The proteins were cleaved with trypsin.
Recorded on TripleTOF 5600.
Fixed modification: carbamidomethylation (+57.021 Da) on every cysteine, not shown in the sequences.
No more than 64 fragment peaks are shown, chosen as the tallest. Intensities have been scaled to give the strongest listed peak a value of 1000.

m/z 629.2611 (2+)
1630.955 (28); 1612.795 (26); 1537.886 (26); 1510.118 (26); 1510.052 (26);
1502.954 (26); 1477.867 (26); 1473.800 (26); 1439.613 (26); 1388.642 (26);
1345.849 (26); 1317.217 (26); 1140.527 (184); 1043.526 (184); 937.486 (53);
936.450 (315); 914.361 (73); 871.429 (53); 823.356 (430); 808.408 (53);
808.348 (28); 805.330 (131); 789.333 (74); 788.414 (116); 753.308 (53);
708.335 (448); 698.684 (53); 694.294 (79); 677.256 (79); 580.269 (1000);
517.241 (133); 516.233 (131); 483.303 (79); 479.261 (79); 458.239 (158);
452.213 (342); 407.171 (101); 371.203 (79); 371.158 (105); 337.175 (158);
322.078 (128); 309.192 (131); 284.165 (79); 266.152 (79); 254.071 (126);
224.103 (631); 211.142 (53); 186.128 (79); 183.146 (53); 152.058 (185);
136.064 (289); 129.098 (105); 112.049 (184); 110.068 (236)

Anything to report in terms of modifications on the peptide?
Yes, the peptide carries phosphorylation on S1.

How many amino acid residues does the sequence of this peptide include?
11 residues long.

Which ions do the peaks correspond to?
224.103 b3-H3PO4; 322.078 b3; 371.203 y3; 452.213 b5-H3PO4; 458.239 y4; 580.269 parent-H3PO4^2; 708.335 y6; 789.333 b8-H3PO4; 823.356 y7; 936.450 y8

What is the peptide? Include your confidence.
- S[+79.9663]GPLDYSSSHK 0.99

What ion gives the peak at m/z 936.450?
m/z 936.450: y8, the last 8 residues (LDYSSSHK), charge 1+.